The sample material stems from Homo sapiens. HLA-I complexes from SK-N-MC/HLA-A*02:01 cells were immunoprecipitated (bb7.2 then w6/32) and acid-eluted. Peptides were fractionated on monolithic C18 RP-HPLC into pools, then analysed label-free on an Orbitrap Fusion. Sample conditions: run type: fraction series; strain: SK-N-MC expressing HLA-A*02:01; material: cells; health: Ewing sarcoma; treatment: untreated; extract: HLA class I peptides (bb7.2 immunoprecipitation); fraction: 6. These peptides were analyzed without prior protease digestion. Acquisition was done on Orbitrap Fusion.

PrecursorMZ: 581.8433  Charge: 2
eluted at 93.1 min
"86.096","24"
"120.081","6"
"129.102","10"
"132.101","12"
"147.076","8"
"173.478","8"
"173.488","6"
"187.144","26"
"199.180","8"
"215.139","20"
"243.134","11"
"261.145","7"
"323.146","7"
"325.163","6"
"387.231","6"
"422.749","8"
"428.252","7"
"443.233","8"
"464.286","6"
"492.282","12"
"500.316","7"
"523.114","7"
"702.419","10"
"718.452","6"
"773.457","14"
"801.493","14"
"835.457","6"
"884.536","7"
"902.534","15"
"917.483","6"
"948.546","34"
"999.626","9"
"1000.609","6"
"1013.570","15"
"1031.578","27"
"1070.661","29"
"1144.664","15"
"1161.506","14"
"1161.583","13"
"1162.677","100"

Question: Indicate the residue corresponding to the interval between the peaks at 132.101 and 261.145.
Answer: They sit 129.044 apart, and that matches glutamate (E) (residue mass 129.043).

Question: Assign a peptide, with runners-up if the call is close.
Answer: TLLKTMLTEL, 99%

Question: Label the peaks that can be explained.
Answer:
86.096,Imm-L/I
132.101,y1
187.144,a2
215.139,b2
243.134,y2-18
261.145,y2
801.493,b7
835.457,y7
884.536,b8-18
902.534,b8
948.546,y8
1013.570,b9-18
1031.578,b9
1162.677,parent